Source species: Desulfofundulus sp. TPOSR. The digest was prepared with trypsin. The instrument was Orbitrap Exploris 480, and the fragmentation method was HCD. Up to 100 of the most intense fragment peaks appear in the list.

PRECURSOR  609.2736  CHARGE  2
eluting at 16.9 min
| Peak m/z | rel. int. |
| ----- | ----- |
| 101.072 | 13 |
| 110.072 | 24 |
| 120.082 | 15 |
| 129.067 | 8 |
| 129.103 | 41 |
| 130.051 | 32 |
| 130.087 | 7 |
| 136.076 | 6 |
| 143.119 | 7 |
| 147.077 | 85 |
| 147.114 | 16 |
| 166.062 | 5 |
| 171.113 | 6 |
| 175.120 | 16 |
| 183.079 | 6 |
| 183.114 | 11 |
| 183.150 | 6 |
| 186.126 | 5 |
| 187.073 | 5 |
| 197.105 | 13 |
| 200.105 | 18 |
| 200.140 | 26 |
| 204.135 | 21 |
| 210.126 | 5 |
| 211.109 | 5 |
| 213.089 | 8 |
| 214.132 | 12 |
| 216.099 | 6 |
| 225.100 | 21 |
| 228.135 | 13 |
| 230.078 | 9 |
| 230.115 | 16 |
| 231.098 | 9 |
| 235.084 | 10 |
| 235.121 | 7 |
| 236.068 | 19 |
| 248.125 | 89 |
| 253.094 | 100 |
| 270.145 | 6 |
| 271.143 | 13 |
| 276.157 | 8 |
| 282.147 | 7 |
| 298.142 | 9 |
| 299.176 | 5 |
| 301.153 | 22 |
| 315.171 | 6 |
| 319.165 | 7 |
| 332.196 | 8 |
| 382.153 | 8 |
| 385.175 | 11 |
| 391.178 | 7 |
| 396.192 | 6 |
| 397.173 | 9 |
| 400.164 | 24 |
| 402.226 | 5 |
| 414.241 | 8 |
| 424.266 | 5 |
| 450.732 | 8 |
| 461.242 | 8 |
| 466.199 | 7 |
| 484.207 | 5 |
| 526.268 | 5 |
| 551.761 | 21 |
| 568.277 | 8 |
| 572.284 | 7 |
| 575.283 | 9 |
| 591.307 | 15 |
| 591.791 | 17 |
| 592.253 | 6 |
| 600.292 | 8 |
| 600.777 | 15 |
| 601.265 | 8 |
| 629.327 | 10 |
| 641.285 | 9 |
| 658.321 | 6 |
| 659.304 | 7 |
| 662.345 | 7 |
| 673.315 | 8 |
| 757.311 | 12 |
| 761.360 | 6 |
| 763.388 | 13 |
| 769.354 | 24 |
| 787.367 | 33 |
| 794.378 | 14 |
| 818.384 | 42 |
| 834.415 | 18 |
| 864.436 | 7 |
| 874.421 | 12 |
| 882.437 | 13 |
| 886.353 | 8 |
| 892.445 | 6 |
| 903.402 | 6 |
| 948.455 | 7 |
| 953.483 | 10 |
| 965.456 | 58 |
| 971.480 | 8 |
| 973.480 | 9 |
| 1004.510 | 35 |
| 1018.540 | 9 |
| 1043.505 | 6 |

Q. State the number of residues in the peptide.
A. 10 amino acid residues.

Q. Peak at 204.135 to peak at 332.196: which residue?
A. The two peaks differ by 128.061; this matches glutamine (Q), residue mass 128.059.

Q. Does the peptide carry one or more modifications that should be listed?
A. No reportable modification.

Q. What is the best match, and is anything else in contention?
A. DHFGWNEQGK
Probability correct: 99%
Competing matches: -

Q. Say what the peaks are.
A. b2 (253.09), y8 (965.46), y7 (818.38), y1-H2O (129.10), b3 (400.16), imm. H (110.07), y9 2+ (551.76), y2 (204.14), a2 (225.10), y1 (147.11), imm. F (120.08), imm. Q (101.07), b6 (757.31), b2-H2O (235.08), y5 (575.28), b7 (886.35), y3 (332.20), y4 (461.24), b3-H2O (382.15), int FGW (391.18), y1-NH3 (130.09), y6 (761.36), y3-NH3 (315.17), y2-H2O (186.13)

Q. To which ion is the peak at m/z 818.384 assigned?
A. The peak at m/z 818.384 is y7: the last 7 residues (GWNEQGK), charge 1+.

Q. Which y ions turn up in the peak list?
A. y1, y2, y3, y4, y5, y6, y7, y8 and y9.

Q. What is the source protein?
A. Transcriptional regulator containing PAS, AAA-type ATPase, and DNA-binding Fis domains (SAMN02745219_00106, A0A1M6AD35, Desulfofundulus thermosubterraneus), residues 560 to 569.

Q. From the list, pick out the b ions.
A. b2, b3, b6 and b7.